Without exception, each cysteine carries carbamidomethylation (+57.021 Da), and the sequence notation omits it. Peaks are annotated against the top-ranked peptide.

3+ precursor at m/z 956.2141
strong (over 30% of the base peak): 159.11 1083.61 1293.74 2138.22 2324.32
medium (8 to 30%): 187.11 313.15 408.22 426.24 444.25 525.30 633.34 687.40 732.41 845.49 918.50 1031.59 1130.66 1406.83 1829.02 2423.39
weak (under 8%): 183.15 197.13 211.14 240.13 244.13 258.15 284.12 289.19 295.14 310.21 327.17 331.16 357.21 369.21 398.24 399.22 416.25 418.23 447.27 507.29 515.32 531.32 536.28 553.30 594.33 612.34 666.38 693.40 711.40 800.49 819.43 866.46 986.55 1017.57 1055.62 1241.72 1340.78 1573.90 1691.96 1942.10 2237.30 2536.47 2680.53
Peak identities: y(3) at 289.19; y(4) at 418.23; y(5) at 531.32; y(7) at 687.40; y(8) at 800.49; y(10) at 986.55; y(11) at 1083.61; y(13) at 1293.74; y(14) at 1406.83; y(17) at 1691.96; y(18) at 1829.02; y(19) at 1942.10; y(21) at 2138.22; y(22) at 2237.30; y(23) at 2324.32; y(24) at 2423.39; y(25) at 2536.47; y(27) at 2680.53; b(2) at 187.11; b(3) at 244.13; b(4) at 331.16; b(5) at 444.25; b(16) at 1573.90; b(4)-H2O at 313.15; b(5)-H2O at 426.24; b(6)-H2O at 525.30; b(7)-H2O at 612.34; b(8)-H2O at 711.40; a(2) at 159.11; a(5) at 416.25; int(LP-CO) at 183.15; int(VP) at 197.13; int(LP) at 211.14; int(GSL-H2O) at 240.13; int(GSL) at 258.15; int(PGE) at 284.12; int(PVI) at 310.21; int(VGSL) at 357.21; int(PVIH) at 447.27; int(PGELGV) at 553.30
Match: SVGSLVSVPVIHGEVLPLPGELGVIEAAK (secure)
Modified residues: none; Formula: C131H220N32O39; Theoretical neutral mass: 2865.6215 Da; Backbone bonds with an ion: 19 of 28; From protein: Amidinotransferase (Tb04.2L9.440, Q581V1); Residues: 338-366; Taxon: Trypanosoma brucei; Observed mass: 2865.620 Da; Residues whose order the peaks leave open: S1-V2, P9-V10, G13-V15, P17-L18, G20-E21, G23-V24, A27-K29

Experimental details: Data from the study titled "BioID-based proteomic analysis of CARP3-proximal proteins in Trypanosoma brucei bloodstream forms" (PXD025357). The analysed material came from Trypanosoma brucei. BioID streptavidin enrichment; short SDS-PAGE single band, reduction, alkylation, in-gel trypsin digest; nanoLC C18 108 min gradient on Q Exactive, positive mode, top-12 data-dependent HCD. Sample details: material: cells; time: bloodstream form. Proteolysis was carried out with trypsin. Mass spectrometer: Q Exactive. The software merged each recognised isotope cluster into one peak at charge 1.